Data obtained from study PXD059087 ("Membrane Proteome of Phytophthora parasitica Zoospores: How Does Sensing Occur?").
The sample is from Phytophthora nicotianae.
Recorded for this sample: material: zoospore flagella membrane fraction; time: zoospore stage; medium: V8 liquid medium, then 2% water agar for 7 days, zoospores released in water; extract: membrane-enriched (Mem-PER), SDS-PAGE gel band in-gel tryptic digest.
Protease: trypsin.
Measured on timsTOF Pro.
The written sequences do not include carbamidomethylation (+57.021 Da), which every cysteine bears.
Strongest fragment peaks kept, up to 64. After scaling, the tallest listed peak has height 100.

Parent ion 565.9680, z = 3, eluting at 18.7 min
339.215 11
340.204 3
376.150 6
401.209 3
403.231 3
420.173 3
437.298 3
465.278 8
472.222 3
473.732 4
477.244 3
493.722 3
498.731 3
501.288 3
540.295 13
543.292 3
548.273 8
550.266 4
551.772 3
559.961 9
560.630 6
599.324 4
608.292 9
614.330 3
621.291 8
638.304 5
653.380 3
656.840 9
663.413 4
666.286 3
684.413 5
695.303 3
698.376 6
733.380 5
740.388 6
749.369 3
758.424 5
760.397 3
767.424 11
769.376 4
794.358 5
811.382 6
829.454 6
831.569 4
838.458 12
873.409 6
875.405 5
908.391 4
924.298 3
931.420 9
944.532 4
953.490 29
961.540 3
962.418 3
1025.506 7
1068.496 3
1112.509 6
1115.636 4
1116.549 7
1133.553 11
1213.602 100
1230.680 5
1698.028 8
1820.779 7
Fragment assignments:
- 403.23: y4
- 540.30: y5
- 653.38: y6
- 767.42: y7
- 838.46: y8
- 953.49: y9
- 477.24: y9++
- 1116.55: y10
- 1213.60: y11
- 656.84: y12++
- 550.27: y10-NH3++
- 740.39: y14-NH3++
- 465.28: b5-H2O
- 1025.51: b10-H2O
- 559.96: p-H2O+++
- 376.15: internal-PYD
Rank 1: QAALVPYDANIHNAAK
Match probability: 99%
Alternatives: none found
PTMs: none; Monoisotopic mass: 1694.8740 Da; Intensity explained: 50%; Backbone bonds with an ion: 9 of 15; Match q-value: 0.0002; Cleavage: one end was not made by the enzyme; Order taken from the database: Q1-L4, N13-K16